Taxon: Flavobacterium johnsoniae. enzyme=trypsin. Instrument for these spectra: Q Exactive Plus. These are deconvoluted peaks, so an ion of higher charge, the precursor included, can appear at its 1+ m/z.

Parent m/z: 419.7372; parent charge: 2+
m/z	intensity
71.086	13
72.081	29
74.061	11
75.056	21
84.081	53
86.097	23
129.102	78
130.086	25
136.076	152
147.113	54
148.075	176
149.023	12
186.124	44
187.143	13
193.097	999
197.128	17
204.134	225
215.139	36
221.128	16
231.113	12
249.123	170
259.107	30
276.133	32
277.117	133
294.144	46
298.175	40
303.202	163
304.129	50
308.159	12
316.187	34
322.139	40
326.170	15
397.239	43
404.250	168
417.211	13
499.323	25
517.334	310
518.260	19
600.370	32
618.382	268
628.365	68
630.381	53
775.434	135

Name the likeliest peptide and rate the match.
(+57.02)-YTLTVGK [high, 85%]

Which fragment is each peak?
72.081 is V immonium | 74.061 is T immonium | 84.081 is K-17 immonium | 86.097 is L/I immonium | 129.102 is y1-18 | 130.086 is y1-17 | 136.076 is Y immonium | 147.113 is y1 | 186.124 is y2-18 | 187.143 is internal TL-28 | 193.097 is a1 | 197.128 is internal TL-18 | 204.134 is y2 | 215.139 is internal TL | 294.144 is a2 | 298.175 is internal TLT-18 | 303.202 is y3 | 304.129 is b2-18 | 316.187 is internal TLT | 322.139 is b2 | 404.250 is y4 | 417.211 is b3-18 | 499.323 is y5-18 | 517.334 is y5 | 518.260 is b4-18 | 600.370 is y6-18 | 618.382 is y6

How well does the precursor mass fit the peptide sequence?
With a calculated m/z of 419.7371, the error comes to +0.3 ppm.

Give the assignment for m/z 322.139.
Assignment for m/z 322.139: b2, i.e. the first 2 residues (YT), charge 1+.

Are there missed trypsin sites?
No site was missed.